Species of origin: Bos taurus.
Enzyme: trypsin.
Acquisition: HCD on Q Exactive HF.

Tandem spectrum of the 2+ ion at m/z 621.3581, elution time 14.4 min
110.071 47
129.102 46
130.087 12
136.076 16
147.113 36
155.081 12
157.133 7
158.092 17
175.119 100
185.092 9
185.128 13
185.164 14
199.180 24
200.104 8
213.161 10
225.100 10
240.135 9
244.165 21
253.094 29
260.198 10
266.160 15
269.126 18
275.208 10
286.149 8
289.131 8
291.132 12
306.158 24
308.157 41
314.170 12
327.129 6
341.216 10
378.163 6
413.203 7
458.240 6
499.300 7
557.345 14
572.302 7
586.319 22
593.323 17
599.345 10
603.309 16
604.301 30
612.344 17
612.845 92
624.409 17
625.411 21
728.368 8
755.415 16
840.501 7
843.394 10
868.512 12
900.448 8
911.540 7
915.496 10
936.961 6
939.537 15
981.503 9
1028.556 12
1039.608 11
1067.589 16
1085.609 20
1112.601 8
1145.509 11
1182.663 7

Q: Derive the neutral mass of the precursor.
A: It is 1240.702 Da, since (m/z − 1.00728) × 2 gives that value.

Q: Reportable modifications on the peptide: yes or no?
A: No, nothing to report.

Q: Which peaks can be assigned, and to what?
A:
  175.119 y1
  612.845 precursor-NH3²⁺
  1085.609 y10
  612.344 precursor-H2O²⁺
  158.092 y1-NH3
  1067.589 b10
  755.415 b7
  939.537 b9
  868.512 b8
  915.496 y8
  286.149 y2-NH3
  840.501 a8
  911.540 a9

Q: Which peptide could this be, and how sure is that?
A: {"RGLQATQLAQR": 0.99}

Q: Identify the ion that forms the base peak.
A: m/z 175.119 is assigned as y1, that is, the last residue (R), charge 1+.

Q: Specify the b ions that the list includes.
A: b7, b8, b9 and b10.

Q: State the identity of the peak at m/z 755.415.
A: m/z 755.415, ion b7, the first 7 residues (RGLQATQ), charge 1+.

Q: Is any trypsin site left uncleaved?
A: Missed sites: 1, after R1.